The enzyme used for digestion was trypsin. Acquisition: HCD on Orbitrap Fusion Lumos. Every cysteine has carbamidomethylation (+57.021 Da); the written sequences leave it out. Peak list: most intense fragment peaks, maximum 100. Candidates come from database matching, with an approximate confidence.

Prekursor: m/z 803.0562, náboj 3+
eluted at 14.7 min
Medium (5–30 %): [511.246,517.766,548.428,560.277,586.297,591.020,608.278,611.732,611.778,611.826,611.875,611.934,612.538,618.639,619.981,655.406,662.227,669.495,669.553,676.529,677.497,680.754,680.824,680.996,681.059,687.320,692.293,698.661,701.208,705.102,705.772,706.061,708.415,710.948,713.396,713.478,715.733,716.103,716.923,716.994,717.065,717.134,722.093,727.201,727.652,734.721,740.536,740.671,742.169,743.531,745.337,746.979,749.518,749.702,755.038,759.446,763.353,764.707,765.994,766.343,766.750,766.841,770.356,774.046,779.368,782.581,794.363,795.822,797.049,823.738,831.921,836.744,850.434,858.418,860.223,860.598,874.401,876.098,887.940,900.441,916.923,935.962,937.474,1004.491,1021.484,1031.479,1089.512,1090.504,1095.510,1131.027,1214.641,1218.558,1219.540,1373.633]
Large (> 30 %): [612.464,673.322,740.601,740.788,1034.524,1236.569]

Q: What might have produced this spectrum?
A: SGPSAHAHLYSQHPSFQTQQAK
Certainty: very high

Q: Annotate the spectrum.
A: [(1034.524, "y9"), (1236.569, "b12"), (1004.491, "y17^2"), (517.766, "y9^2"), (755.038, "y20^3"), (797.049, "precursor-H2O^3"), (1031.479, "b19^2"), (1218.558, "b12-H2O"), (1095.510, "b20^2"), (687.320, "b13^2"), (935.962, "y16^2"), (900.441, "y15^2"), (1373.633, "b13"), (586.297, "y10^2"), (779.368, "b15^2"), (937.474, "y8"), (1021.484, "b10"), (774.046, "y21^3"), (916.923, "b17^2"), (1219.540, "b12-NH3"), (1090.504, "b11-H2O"), (1131.027, "b21^2"), (850.434, "y7"), (831.921, "y14^2"), (608.278, "b7"), (511.246, "b10^2"), (770.356, "b15-H2O^2"), (745.337, "b8"), (858.418, "b9")]